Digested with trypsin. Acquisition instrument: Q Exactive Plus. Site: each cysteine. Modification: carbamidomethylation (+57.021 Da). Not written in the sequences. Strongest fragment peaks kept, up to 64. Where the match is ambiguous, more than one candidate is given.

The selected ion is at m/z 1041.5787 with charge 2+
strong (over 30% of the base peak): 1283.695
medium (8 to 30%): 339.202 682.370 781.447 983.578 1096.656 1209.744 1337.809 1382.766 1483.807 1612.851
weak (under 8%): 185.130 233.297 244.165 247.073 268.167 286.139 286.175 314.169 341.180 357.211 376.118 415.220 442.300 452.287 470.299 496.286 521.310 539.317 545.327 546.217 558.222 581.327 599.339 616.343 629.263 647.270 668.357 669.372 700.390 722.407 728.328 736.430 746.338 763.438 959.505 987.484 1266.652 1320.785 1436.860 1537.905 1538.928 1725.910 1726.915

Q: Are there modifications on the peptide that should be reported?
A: No modifications to list.

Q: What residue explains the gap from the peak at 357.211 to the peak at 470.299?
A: Measured gap 113.088 versus residue mass 113.084: a match to leucine or isoleucine (L/I).

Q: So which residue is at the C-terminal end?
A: Arginine (R).

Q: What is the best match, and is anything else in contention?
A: ALTALETVPNIETLLQEAR
Certainty: 0.99
Lower-ranked matches: none close

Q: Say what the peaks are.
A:
1283.695  y11
1483.807  y13
682.370  b7-18
1612.851  y14
781.447  b8-18
339.202  b4-18
1382.766  y12
357.211  b4
668.357  int(PNIETL)
286.175  b3
1726.915  y15 13C
470.299  b5
452.287  b5-18
959.505  y8
700.390  b7
1725.910  y15
268.167  b3-18
616.343  y5
599.339  b6
415.220  int(TALE)
1266.652  y11-17
314.169  int(ALE)
442.300  a5
581.327  b6-18
185.130  b2

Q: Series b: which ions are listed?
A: b2, b3, b4, b5, b6 and b7.